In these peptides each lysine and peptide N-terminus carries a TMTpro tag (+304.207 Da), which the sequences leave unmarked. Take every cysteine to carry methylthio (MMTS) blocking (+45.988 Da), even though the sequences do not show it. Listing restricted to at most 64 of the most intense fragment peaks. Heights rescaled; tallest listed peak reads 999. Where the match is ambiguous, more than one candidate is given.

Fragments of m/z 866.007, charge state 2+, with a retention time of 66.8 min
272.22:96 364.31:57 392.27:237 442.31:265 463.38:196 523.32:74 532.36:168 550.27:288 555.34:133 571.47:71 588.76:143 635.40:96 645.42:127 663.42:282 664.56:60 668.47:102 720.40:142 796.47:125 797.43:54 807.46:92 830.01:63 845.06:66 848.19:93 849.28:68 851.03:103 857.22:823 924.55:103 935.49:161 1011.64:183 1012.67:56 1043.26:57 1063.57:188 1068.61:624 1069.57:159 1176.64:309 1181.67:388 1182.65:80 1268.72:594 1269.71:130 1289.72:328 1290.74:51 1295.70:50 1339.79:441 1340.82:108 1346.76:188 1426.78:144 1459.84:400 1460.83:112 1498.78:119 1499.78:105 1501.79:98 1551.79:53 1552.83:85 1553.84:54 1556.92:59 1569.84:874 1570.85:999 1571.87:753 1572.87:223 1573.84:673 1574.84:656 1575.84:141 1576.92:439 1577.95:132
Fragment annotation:
m/z 272.22: y2 +PR
m/z 442.31: y4 +GL
m/z 555.34: y5 +L
m/z 668.47: y6 +L
m/z 796.47: y7 +Q
m/z 924.55: y8 +Q
m/z 1011.64: y9 +S
m/z 1068.61: y10 +G
m/z 1181.67: y11 +L
m/z 1268.72: y12 +S
m/z 1339.79: y13 +A
m/z 392.27: b1 +S
m/z 550.27: b3 +AS
m/z 663.42: b4 +L
m/z 720.40: b5 +G
m/z 807.46: b6 +S
m/z 935.49: b7 +Q
m/z 1063.57: b8 +Q
m/z 1176.64: b9 +L
m/z 1289.72: b10 +L
m/z 1346.76: b11 +G
m/z 1459.84: b12 +L
m/z 1556.92: b13 +P
m/z 532.36: b3-H2O
m/z 645.42: b4-H2O
m/z 364.31: a1
m/z 635.40: a4
m/z 857.22: p-H2O^2+
m/z 664.56: b4 M+1
m/z 797.43: y7 M+1
m/z 1012.67: y9 M+1
m/z 1069.57: y10 M+1
m/z 1182.65: y11 M+1
m/z 1269.71: y12 M+1
m/z 1290.74: b10 M+1
m/z 1340.82: y13 M+1
m/z 1460.83: b12 M+1
Plausible peptides:
1. SASLGSQQLLGLPR (secure)
Calculated monoisotopic mass: 1730.0011 Da | Intensity explained: 54% | Backbone bonds with an ion: 13 of 13 | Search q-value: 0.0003 | Protein: Netrin receptor UNC5B (UNC5B, Q8IZJ1) | Taxon: Homo sapiens | Neutral mass: 1729.999 Da | Stretches of unproven order: none

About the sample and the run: Sample: Homo sapiens. Streptavidin pull-down of biotinylated proteins, on-bead LysC/trypsin digestion, TMTpro 16-plex labelling, high-pH reversed-phase fractionation into 5 fractions; nanoLC C18 on Orbitrap Fusion Lumos, SPS-MS3 reporter quantitation. Sample conditions: strain: neuroblastoma cell line expressing inducible ALK-BirA*; material: cells; extract: streptavidin pull-down of biotinylated proteins. The protease here was trypsin. For these measurements the instrument was Orbitrap Fusion Lumos and fragmentation was done by CID. Fragment masses are of low resolution, good to about 0.5 m/z.